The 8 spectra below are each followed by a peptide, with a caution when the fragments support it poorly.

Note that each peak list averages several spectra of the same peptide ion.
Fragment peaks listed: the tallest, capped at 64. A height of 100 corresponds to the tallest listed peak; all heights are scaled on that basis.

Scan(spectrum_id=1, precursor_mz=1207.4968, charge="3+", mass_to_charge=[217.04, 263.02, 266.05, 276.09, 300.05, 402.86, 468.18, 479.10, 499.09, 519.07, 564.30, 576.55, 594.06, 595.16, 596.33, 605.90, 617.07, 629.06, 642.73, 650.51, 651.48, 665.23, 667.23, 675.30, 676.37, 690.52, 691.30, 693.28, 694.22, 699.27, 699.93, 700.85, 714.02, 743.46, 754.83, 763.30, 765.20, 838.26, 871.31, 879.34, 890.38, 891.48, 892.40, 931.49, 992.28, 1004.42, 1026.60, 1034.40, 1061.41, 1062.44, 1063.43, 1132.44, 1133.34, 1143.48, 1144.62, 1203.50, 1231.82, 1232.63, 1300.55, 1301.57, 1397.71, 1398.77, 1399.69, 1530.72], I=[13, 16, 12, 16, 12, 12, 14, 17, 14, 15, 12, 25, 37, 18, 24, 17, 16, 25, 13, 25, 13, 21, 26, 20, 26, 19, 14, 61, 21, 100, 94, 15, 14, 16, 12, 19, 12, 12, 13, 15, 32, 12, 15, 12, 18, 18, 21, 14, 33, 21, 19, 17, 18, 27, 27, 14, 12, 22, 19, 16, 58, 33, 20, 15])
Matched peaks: y14^2+ (699.27); b6 (693.28); y14 (1397.71); b5 (594.06); y14 M+1 (1398.77); y10 (1061.41); y8 (890.38); a6 (665.23); b6 M+1 (694.22); y10 M+1 (1062.44); b6-H2O (675.30); y13 (1300.55); y15^2+ (763.30); y9 (1004.42); b9 (992.28); b5 M+1 (595.16); y11 (1132.44); b4 (479.10); b2 (263.02); y2 (276.09); y13 M+1 (1301.57); y17^2+ (892.40); y12 (1203.50); y8 M+1 (891.48)
Call: M(ox)DTDDVPSDPAAGSDVTM(ox)Q(deam)EQPPAAGNGAQDNEEK
Conf.: moderate, 65%
Close rivals: M(ox)DTDDVPSDPAAGSDVTM(ox)QEQ(deam)PPAAGNGAQDNEEK (very low, 30%)
The doubt is over which residue is modified.

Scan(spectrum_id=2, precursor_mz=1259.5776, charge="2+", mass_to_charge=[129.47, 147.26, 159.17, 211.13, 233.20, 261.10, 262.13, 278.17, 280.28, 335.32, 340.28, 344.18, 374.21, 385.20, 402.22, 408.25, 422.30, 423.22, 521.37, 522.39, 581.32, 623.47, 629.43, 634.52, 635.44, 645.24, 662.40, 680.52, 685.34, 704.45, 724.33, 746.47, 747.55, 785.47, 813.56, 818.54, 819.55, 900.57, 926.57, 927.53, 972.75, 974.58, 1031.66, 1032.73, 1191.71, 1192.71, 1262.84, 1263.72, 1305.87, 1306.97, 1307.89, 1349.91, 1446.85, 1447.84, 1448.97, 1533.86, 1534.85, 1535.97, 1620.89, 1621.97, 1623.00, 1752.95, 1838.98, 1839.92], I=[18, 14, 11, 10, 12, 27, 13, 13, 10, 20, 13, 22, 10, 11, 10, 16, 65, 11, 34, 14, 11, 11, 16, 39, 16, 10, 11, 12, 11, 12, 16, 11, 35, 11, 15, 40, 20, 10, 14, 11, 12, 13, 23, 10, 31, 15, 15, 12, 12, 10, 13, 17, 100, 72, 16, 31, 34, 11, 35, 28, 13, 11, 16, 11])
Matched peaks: y15 (1446.85); y15 M+1 (1447.84); y4 (422.30); y8 (818.54); y6 (634.52); y17 (1620.89); y7 (747.55); y5 (521.37); y16 M+1 (1534.85); y12 (1191.71); y16 (1533.86); y17 M+1 (1621.97); b2 (261.10); y11 (1031.66); y3 (335.32); y8 M+1 (819.55); y14 (1349.91); y19 (1838.98); b3 (408.25); y6 M+1 (635.44); y13 (1262.84); y12 M+1 (1192.71); y1 (147.26); y10 (974.58); y2 (278.17); a2 (233.20); y13 M+1 (1263.72); y19 M+1 (1839.92); y4 M+1 (423.22); b6-H2O (662.40); y11 M+1 (1032.73); y9-NH3 (900.57)
Call: M(ox)LM(ox)NGTSMSSPSAC(cam)GGVALLVSGMK
Conf.: very high, 99%
Backbone bonds with an ion: 19 of 24

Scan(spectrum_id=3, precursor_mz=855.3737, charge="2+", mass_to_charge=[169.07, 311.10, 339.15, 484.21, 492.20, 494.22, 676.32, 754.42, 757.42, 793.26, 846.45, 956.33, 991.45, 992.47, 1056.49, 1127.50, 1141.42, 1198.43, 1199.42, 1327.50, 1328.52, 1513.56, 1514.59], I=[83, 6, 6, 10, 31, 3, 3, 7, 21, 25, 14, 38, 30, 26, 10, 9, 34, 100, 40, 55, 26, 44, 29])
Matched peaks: y11 (1198.43); a2 (169.07); y12 (1327.50); y13 (1513.56); y11 M+1 (1199.42); y8 (956.33); y10 (1141.42); y4 (492.20); y13 M+1 (1514.59); y12 M+1 (1328.52); y7 (793.26); y13^2+ (757.42); precursor-H2O^2+ (846.45); a4 (484.21); b7 (754.42); b4-H2O (494.22)
Call: PVWEGGQYEGDDTTR
Conf.: very high, 99%
Backbone bonds with an ion: 7 of 14

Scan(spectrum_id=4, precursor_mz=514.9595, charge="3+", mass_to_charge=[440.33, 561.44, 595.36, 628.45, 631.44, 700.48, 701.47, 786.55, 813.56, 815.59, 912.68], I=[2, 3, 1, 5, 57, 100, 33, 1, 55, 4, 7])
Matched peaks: b6 (700.48); y6 (631.44); b7 (813.56); b6 M+1 (701.47); b8 (912.68); y12-H2O^2+ (628.45)
Call: LRPFADLVAELGNK
Conf.: low, 60%

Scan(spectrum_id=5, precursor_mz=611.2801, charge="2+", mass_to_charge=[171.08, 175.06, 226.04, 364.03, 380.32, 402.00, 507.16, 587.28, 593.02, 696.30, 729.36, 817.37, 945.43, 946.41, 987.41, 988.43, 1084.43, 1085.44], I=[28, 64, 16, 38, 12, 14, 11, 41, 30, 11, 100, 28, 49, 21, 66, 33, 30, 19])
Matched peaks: y8 (729.36); y1 (175.06); y10 (945.43); y6 (587.28); y10 M+1 (946.41)
Call: M(ox)EESAAAAAAQR
Conf.: high, 90%
Backbone bonds with an ion: 4 of 11

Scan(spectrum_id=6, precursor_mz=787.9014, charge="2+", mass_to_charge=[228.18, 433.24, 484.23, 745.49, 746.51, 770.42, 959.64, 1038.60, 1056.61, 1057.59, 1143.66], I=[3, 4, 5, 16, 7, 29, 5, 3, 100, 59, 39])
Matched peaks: y10 (1056.61); y10 M+1 (1057.59); y11 (1143.66); y7 (745.49); y7 M+1 (746.51); y9 (959.64); y10-H2O (1038.60)
Call: M(ox)GNLSPLTGSQGQIR
Conf.: high, 90%
Backbone bonds with an ion: 4 of 14

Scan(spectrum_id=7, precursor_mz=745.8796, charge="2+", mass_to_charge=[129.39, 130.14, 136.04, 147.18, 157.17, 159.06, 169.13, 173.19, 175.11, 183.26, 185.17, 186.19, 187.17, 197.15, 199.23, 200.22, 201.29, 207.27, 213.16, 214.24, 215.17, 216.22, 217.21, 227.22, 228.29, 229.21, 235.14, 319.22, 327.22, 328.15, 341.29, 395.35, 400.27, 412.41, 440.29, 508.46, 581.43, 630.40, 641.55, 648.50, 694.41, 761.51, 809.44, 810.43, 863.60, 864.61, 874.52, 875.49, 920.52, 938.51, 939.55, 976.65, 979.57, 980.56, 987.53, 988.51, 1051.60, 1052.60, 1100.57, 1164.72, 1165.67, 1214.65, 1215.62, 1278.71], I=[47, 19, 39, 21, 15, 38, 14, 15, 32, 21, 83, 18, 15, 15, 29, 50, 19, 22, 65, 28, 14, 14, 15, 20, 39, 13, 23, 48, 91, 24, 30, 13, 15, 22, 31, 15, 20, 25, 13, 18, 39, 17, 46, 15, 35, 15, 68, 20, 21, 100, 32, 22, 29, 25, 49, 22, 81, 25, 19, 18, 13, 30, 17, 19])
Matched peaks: y8 (938.51); b3 (327.22); a2 (185.17); y9 (1051.60); b2 (213.16); y3 (319.22); y7 (809.44); y6 (694.41); y8 M+1 (939.55); y1 (175.11); b4 (440.29); y9 M+1 (1052.60); a4 (412.41); y5 (581.43); y11 (1278.71); y10 (1164.72); y1-H2O (157.17); y7 M+1 (810.43); y10 M+1 (1165.67)
Call: LVNLLEDIM(ox)DGSR
Conf.: very high, 99%
Backbone bonds with an ion: 9 of 12

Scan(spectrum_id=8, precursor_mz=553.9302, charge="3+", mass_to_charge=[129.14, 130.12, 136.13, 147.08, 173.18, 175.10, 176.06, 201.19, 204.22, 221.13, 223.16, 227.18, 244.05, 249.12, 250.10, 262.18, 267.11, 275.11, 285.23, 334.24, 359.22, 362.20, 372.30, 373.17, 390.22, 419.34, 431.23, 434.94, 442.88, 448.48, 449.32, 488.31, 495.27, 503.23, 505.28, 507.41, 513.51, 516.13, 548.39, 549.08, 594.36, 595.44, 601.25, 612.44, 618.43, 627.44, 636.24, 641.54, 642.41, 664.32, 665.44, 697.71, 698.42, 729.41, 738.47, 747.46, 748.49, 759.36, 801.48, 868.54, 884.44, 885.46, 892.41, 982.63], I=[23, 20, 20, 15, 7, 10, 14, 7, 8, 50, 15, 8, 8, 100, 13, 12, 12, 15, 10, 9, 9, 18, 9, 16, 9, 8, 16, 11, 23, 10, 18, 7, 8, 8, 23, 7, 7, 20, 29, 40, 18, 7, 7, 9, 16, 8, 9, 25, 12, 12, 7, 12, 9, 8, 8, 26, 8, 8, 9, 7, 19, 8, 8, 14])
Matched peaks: b2-NH3 (249.12); y6 (747.46); y10^2+ (641.54); y1-H2O (129.14); y7^2+ (442.88); y4 (505.28); Imm-Y (136.13); y7 (884.44); b3-NH3 (362.20); y5 (618.43); y3-NH3 (373.17); y1 (147.08); y2 (262.18); b7-H2O^2+ or b4-H2O (448.48); y3 (390.22); b10^2+ (636.24); y3-H2O (372.30); y6 M+1 (748.49); y7 M+1 (885.46); y6-H2O (729.41); y8-H2O^2+ (507.41); y4-NH3 (488.31)
Call: QHISYFHEIDQDK
Conf.: very high, 99%
Backbone bonds with an ion: 8 of 12

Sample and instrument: Biological source: Zea mays. MS2 fragmentation method: HCD. MS2 resolution: low (0.5 m/z tolerance).